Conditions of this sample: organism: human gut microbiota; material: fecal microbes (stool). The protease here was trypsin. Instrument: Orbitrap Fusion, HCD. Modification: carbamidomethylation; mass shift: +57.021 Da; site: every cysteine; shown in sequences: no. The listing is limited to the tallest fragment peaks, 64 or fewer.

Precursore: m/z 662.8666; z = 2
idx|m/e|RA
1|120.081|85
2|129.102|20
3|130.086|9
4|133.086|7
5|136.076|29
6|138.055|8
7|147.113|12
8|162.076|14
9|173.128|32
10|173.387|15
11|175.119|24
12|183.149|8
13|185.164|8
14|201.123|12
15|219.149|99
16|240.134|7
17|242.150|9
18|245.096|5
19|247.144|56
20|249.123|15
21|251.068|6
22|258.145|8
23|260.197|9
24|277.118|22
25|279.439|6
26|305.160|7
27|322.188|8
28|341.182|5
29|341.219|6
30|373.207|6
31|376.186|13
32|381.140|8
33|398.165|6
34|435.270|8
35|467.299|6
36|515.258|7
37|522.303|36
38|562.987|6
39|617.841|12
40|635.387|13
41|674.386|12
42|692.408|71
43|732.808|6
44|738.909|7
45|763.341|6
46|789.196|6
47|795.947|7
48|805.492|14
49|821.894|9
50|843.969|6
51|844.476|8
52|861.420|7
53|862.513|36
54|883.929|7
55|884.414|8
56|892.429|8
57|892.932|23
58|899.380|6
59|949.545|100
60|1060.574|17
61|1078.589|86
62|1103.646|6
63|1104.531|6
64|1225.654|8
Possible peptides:
1) LFDSGLGISLFR [99%]
Modifications: none | Molecular formula: C62H97N15O17 | Monoisotopic mass: 1323.7187 Da | Matched intensity: 38% | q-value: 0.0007 | Measured neutral mass: 1323.719 Da | Residues the ladder does not order: L1-D3
Fragment assignments:
949.545: y9
120.081: imm F
692.408: y6
862.513: y8
522.303: y4
175.119: y1
805.492: y7
376.186: b3
635.387: y5
435.270: y3
322.188: y2
258.145: int(SGL)
305.160: y2-NH3
240.134: int(SGL-H2O)
341.219: int(GLGI)